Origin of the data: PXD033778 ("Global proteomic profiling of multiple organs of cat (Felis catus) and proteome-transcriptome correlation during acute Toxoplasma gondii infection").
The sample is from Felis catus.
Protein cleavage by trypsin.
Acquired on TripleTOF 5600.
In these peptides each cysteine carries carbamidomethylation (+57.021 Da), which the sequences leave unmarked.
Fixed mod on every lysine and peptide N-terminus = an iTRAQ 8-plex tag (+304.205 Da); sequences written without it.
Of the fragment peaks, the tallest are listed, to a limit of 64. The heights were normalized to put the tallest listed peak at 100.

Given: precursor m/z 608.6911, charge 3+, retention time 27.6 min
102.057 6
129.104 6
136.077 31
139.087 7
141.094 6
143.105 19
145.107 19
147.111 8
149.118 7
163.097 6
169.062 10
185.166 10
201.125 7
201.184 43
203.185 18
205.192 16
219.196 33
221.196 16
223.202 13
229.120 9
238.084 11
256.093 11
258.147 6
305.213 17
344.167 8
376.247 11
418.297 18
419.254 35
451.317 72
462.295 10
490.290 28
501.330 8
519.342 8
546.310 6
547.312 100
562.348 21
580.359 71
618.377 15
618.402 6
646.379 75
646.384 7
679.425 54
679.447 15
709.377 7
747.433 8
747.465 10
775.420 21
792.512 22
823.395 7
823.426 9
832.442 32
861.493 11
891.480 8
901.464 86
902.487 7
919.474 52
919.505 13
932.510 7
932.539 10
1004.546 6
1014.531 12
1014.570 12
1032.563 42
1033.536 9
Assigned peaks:
451.32	y1 +K
580.36	y2 +E
679.43	y3 +V
792.51	y4 +I
419.25	b1 +N
490.29	b2 +A
547.31	b3 +G
646.38	b4 +V
775.42	b5 +E
832.44	b6 +G
919.47	b7 +S
1032.56	b8 +L
562.35	y2-18
901.46	b7-18
462.30	a2
891.48	a7
201.13	int(SL)
229.12	int(VE)
305.21	intact tag
Peptide candidates: {"NAGVEGSLIVEK": "99%"}
Molecular formula: C66[13C]14H138N20[15N]2O25
Calculated mass: 1823.0614 Da
Bonds covered: 11 of 11
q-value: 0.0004
Measured neutral mass: 1823.051 Da
Stretches of unproven order: none